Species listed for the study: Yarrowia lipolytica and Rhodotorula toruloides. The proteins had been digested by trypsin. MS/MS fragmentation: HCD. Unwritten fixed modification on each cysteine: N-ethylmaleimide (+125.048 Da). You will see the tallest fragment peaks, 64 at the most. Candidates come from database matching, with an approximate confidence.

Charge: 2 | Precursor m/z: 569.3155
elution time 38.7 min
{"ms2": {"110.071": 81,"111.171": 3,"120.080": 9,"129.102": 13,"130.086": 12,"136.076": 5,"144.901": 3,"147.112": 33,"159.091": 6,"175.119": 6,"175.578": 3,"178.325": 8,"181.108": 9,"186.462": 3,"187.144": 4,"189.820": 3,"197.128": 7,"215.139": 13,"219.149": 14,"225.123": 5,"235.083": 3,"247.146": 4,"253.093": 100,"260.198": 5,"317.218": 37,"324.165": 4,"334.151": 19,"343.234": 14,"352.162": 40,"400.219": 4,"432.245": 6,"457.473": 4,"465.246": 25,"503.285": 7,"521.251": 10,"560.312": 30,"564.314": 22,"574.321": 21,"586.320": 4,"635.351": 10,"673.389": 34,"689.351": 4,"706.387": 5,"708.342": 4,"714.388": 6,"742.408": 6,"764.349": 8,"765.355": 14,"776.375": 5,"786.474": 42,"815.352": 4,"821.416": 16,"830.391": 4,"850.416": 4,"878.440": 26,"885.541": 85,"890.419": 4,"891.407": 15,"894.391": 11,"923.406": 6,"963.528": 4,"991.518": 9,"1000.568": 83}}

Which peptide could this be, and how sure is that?
* HDVIVAADGIK | firm

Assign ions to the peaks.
{"110.071": "Imm-H", "129.102": "y1-H2O", "130.086": "y1-NH3", "147.112": "y1", "235.083": "b2-H2O", "253.093": "b2", "260.198": "y2", "317.218": "y3", "324.165": "a3", "334.151": "b3-H2O", "352.162": "b3", "432.245": "y4", "465.246": "b4", "503.285": "y5", "560.312": "precursor-H2O^2+", "564.314": "b5", "574.321": "y6", "635.351": "b6", "673.389": "y7", "706.387": "b7", "786.474": "y8", "821.416": "b8", "878.440": "b9", "885.541": "y9", "963.528": "a10", "991.518": "b10", "1000.568": "y10"}

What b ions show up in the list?
b2, b3, b4, b5, b6, b7, b8, b9 and b10.